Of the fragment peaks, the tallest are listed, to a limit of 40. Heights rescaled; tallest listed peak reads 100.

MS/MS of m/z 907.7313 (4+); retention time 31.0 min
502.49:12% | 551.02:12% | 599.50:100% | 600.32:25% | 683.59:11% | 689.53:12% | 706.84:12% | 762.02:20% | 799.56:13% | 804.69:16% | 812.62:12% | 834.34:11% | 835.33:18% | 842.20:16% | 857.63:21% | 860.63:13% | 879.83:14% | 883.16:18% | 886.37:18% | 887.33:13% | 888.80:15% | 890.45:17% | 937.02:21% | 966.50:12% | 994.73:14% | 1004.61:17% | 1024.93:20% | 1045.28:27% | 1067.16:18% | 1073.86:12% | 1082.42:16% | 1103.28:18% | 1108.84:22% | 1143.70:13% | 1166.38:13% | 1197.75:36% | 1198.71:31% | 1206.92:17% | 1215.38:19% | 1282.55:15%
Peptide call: GSSGASVAAAAAAAVAVVESMVTATEVAPPPPPVEVPIR selected as M+1, probability 30%
Neutral mass: 3626.896 Da (M+1 peak)
Assigned peaks:
- y11++, 599.50
- y11, 1197.75
- y11 isotope, 1198.71
- y21++, 1108.84
- b19-H2O++, 762.02
- b21++, 879.83
- y15++, 799.56
- y9++, 502.49
- y10++, 551.02

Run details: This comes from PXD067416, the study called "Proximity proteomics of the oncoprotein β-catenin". The sample was obtained from Homo sapiens. The study maps proteins near β-catenin (CTNNB1) in 293T cells by proximity biotinylation. BioID-tagged β-catenin was compared with a BioID-only control after 18 h of biotin labelling. N- and C-terminal TurboID fusions were compared with a TurboID-only control after 0.5 h and 3 h of labelling. The sample: strain: HEK293T; material: cells, streptavidin pull-down of biotinylated proteins; genotype: BioID-CTNNB1 fusion, transient; treatment: biotin; dose: 50 µM biotin; time: 18 h biotin labelling; medium: DMEM with 10% fetal bovine serum. Digestion was done with trypsin. Which instrument and fragmentation? LTQ Orbitrap Velos and CID. The fragment scans are low resolution (about ±0.5 m/z).